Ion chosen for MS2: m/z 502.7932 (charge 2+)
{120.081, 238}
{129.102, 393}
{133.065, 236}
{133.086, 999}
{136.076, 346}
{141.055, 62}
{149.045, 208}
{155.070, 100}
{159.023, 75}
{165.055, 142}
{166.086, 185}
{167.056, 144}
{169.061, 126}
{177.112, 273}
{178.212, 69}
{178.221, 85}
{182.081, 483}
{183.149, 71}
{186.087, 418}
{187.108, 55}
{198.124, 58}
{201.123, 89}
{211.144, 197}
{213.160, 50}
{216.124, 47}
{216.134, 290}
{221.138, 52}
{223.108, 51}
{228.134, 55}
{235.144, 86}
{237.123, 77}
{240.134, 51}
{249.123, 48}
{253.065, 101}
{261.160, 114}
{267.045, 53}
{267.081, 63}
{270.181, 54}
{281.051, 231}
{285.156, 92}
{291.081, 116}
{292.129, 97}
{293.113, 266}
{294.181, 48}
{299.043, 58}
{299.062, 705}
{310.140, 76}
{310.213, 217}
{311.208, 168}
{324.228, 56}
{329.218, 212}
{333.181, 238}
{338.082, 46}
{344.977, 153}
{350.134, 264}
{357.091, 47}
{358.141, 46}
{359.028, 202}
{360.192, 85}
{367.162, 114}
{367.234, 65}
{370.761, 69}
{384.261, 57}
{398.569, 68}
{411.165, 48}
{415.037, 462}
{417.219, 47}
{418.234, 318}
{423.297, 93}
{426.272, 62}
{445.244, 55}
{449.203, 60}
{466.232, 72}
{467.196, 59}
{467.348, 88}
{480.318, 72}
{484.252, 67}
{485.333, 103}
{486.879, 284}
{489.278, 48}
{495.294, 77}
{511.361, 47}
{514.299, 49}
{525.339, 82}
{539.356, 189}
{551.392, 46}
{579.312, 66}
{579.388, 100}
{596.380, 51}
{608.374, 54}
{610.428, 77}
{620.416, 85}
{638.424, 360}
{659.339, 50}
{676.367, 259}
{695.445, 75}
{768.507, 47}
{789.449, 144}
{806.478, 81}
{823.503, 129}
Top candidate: SKLPLVGQY
Match confidence: confident
Modified residues: none
Molecular formula: C47H77N11O13
Theoretical neutral mass: 1003.5702 Da
Explained intensity: 34%
Bond coverage: 7 of 8
From protein: Cyclin-dependent kinase 10 (CDK10, Q15131)
Protein positions: 267-275
Species: Homo sapiens
Order not shown by the fragments: S1-K2
Identified fragments: 136.076 Y immonium | 182.081 y1 | 198.124 b2-H2O | 216.134 b2 | 270.181 b5 2+ | 285.156 VGQ internal | 292.129 y2-H2O | 293.113 y2-NH3 | 310.140 y2 | 310.213 PLV internal | 311.208 b3-H2O | 324.228 LPL internal | 329.218 b3 | 350.134 y3-NH3 | 367.162 y3 | 367.234 PLVG internal | 423.297 LPLV internal | 426.272 b4 | 449.203 y4-NH3 | 466.232 y4 | 495.294 PLVGQ internal | 511.361 a5 | 539.356 b5 | 579.312 y5 | 610.428 a6 | 620.416 b6-H2O | 638.424 b6 | 659.339 y6-NH3 | 676.367 y6 | 695.445 b7 | 789.449 y7 | 806.478 b8-NH3 | 823.503 b8

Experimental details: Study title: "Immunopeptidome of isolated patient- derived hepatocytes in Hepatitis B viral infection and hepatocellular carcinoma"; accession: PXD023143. The biological material was derived from Homo sapiens. Which protease was used? None; the peptides were measured undigested. Fragmentation by HCD; spectra measured on Orbitrap Fusion Lumos.